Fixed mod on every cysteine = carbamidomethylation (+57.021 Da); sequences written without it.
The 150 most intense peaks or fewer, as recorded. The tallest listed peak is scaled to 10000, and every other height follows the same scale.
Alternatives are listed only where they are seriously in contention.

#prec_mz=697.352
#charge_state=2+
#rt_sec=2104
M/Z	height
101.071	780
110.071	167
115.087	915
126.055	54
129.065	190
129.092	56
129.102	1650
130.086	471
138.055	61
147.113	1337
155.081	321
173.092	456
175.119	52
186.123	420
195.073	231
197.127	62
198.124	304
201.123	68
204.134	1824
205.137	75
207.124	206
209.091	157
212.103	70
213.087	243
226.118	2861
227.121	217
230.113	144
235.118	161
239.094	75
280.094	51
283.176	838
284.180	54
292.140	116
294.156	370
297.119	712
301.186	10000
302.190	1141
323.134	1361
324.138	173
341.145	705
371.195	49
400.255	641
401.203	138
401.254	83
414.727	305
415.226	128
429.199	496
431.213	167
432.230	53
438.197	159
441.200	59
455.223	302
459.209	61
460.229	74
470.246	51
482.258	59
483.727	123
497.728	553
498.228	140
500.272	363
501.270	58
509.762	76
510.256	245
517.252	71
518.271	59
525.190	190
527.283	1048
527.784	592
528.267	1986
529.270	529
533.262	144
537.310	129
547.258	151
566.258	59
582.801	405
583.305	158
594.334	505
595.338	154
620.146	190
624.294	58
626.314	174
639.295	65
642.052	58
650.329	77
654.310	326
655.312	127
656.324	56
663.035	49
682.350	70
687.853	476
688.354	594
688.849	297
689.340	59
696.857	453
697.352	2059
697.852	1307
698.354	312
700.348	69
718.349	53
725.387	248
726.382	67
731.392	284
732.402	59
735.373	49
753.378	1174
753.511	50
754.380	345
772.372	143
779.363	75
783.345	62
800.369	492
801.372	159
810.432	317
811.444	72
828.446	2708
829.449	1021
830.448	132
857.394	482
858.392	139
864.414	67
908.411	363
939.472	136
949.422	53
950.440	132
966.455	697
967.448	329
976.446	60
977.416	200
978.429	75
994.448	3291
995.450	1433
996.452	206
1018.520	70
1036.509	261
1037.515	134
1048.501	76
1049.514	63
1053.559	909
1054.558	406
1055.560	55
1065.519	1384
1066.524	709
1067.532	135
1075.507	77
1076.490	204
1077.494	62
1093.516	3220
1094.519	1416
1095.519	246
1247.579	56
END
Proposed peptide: [Gln->pyro-Glu]-QTQPQPHGHVPGK (99%)
Cleavages seen: 11 of 12 | Source protein: IQ domain-containing protein N (IQCN, Q9H0B3) | Taxon: Homo sapiens | Neutral mass: 1392.689 Da
Explained peaks: 301.19 = y3; 994.45 = b9; 1093.52 = b10; 226.12 = int(QP); 828.45 = y8; 697.35 = p^2; 528.27 = int(PHGHV); 204.13 = y2; 129.10 = y1-H2O; 995.45 = b9 isotope; 1094.52 = b10 isotope; 1065.52 = a10; 323.13 = b3-H2O; 147.11 = y1; 697.85 = p^2 isotope; 302.19 = y3 isotope; 527.28 = y10^2; 829.45 = y8 isotope; 1053.56 = y10; 283.18 = y3-H2O; 101.07 = imm Q; 1066.52 = a10 isotope; 341.15 = b3; 966.46 = a9; 400.26 = y4; 527.78 = y10^2 isotope; 497.73 = b9^2; 529.27 = int(PHGHV) isotope; 594.33 = y6; 429.20 = b8^2; 800.37 = b7; 857.39 = b8; 130.09 = y1-NH3; 186.12 = y2-H2O; 1054.56 = y10 isotope; 582.80 = y11-NH3^2; 294.16 = int(GHV); 654.31 = int(PQPHGH); 155.08 = int(PG); 698.35 = p^2 2nd isotope; 414.73 = y8^2; 198.12 = int(QP-CO); 455.22 = int(TQPQ); 731.39 = y7; 1095.52 = b10 2nd isotope; 213.09 = b2; 195.07 = b2-H2O; 227.12 = int(QP) isotope; 996.45 = b9 2nd isotope; 207.12 = int(PH-CO); 1076.49 = b10-NH3; 977.42 = b9-NH3; 324.14 = b3-H2O isotope; 110.07 = imm H; 431.21 = int(HGHV); 235.12 = int(PH); 438.20 = b4; 801.37 = b7 isotope; 583.31 = y11-NH3^2 isotope; 595.34 = y6 isotope; 547.26 = b10^2; 230.11 = int(TQ); 772.37 = a7; 498.23 = b9^2 isotope; 858.39 = b8 isotope; 939.47 = y9-NH3; 1067.53 = a10 2nd isotope; 830.45 = y8 2nd isotope; 537.31 = y5; 415.23 = y8^2 isotope; 655.31 = int(PQPHGH) isotope; 292.14 = int(PHG); 1075.51 = b10-H2O; 205.14 = y2 isotope; 460.23 = int(PQPH); 517.25 = int(PQPHG); 212.10 = int(TQ-H2O); 783.35 = b7-NH3; 197.13 = int(VP); 1077.49 = b10-NH3 isotope; 976.45 = b9-H2O; 732.40 = y7 isotope; 566.26 = b5; 624.29 = b12^2; 1247.58 = b12; 1055.56 = y10 2nd isotope; 284.18 = y3-H2O isotope; 470.25 = y9-NH3^2

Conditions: Species: Homo sapiens. Recorded for this sample: material: ejaculated spermatozoa. Digestion protease: trypsin. Ions fragmented via HCD.